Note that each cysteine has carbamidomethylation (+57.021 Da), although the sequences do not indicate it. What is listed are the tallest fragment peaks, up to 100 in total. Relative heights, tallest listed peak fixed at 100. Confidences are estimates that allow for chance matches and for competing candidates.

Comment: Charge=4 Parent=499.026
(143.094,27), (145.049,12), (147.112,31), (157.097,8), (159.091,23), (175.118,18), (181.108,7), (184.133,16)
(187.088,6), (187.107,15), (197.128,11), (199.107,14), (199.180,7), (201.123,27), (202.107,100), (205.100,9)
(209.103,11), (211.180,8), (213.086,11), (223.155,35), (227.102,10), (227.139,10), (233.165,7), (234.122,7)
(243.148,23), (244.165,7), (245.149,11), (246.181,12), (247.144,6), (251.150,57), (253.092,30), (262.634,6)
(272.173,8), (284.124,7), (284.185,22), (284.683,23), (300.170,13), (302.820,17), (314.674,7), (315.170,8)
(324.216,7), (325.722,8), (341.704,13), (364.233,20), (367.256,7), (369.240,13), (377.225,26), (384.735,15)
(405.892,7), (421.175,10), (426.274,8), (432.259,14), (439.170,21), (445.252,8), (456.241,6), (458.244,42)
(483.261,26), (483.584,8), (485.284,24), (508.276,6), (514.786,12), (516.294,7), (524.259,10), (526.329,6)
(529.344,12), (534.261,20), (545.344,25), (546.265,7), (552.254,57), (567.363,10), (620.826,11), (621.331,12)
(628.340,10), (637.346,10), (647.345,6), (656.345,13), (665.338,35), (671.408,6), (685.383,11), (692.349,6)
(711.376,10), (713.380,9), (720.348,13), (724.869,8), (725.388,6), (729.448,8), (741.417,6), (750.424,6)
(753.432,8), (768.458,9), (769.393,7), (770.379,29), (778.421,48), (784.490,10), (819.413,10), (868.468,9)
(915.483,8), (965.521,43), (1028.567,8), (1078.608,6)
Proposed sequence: HDWLILHIPDAHLWVK
How sure: 99%
Modified residues: none
Calculated mass: 1992.0734 Da
Explained intensity: 41%
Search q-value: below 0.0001
Protein: Small ribosomal subunit protein mS29 (Dap3, Q9ER88)
Taxon: Mus musculus
Precursor neutral mass: 1992.075 Da
Order taken from the database: H1-D2
Fragment ions: y1 (147.112); immonium W (159.091); y2 (246.181); b2 (253.092); PDA internal (284.124); y5 2+ (341.704); ILH internal (364.233); y6 2+ (377.225); y10 3+ (405.892); y3 (432.259); b3 (439.170); b7 2+ (458.244); y8 2+ (483.261); b12 3+ (483.584); b8 2+ (514.786); a4 (524.259); y4 (545.344); b4 (552.254); b10 2+ (620.826); b10 2+ 13C (621.331); a5 (637.346); b11-H2O 2+ (647.345); b11 2+ (656.345); b5 (665.338); PDAHLW internal (720.348); b12 2+ (724.869); a6 (750.424); y6 (753.432); b6 (778.421); y7 (868.468); b7 (915.483); y8 (965.521); b8 (1028.567); y9 (1078.608)

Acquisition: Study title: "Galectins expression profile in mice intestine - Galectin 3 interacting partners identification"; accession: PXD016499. The sample was taken from Mus musculus. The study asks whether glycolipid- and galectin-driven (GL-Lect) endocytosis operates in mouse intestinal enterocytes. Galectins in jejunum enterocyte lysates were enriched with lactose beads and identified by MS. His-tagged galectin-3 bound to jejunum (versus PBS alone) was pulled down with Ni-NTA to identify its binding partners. Conditions of this sample: strain: C57BL/6; material: jejunum enterocytes. Cleavage enzyme: trypsin. MS2 fragmentation method: HCD.